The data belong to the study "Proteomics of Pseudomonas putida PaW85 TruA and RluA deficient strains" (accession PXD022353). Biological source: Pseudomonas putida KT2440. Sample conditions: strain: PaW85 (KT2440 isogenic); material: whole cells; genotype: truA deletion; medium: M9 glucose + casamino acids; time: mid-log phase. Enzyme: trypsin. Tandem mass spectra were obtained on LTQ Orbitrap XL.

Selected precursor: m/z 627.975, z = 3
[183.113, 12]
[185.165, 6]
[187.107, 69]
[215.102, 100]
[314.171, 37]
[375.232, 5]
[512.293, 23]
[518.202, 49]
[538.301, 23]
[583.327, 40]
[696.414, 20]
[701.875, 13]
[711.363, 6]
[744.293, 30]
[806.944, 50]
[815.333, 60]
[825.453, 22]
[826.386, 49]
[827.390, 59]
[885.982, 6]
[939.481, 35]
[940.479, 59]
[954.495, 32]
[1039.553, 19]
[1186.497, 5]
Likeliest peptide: RDMDPEALEELAHSIR (very strong)
Monoisotopic mass: 1880.9051 Da
Matched intensity: 39%
Cleavages seen: 9 of 15
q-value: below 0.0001
Organism: Pseudomonas putida
Ions assigned:
m/z 314.171: EAL internal
m/z 375.232: y3
m/z 512.293: y4
m/z 518.202: b4
m/z 583.327: y5
m/z 696.414: y6
m/z 744.293: b6
m/z 815.333: b7
m/z 825.453: y7
m/z 954.495: y8
m/z 1186.497: b10